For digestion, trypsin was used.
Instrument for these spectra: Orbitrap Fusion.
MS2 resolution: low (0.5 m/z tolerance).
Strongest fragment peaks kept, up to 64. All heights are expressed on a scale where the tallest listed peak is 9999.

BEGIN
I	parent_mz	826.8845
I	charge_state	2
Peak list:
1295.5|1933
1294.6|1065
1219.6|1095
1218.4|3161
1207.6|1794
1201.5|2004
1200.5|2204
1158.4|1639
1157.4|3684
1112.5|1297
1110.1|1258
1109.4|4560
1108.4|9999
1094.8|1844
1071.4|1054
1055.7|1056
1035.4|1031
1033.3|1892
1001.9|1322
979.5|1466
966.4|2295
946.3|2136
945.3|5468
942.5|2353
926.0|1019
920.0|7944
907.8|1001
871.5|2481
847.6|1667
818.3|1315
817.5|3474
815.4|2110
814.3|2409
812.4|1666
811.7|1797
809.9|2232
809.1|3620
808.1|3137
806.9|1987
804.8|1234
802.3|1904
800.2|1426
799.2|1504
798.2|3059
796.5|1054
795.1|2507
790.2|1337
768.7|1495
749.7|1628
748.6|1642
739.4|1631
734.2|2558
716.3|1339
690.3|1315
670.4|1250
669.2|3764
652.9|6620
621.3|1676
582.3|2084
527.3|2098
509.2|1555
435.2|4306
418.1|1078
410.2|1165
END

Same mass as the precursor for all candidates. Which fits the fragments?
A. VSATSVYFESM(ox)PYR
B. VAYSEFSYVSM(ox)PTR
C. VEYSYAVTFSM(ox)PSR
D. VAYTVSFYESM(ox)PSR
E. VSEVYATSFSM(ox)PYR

Option A, VSATSVYFESM(ox)PYR. Compare the matched b and y ions: 11 for A, 1 for B, 2 for C, 5 for D and 6 for E.

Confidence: 0.99
Peak annotations: {"a5 or y3-17": 418.1, "y3": 435.2, "b6-18": 527.3, "y4": 582.3, "y5": 669.2, "y5 M+1": 670.4, "b7-18": 690.3, "y6": 798.2, "y6 M+1": 799.2, "precursor-18^2": 817.5, "y7": 945.3, "y7 M+1": 946.3, "b9-18": 966.4, "b10": 1071.4, "y8": 1108.4, "y8 M+1": 1109.4, "b11-18": 1200.5, "b11-18 M+1": 1201.5, "y9": 1207.6, "b11": 1218.4, "b11 M+1": 1219.6, "y10": 1294.6}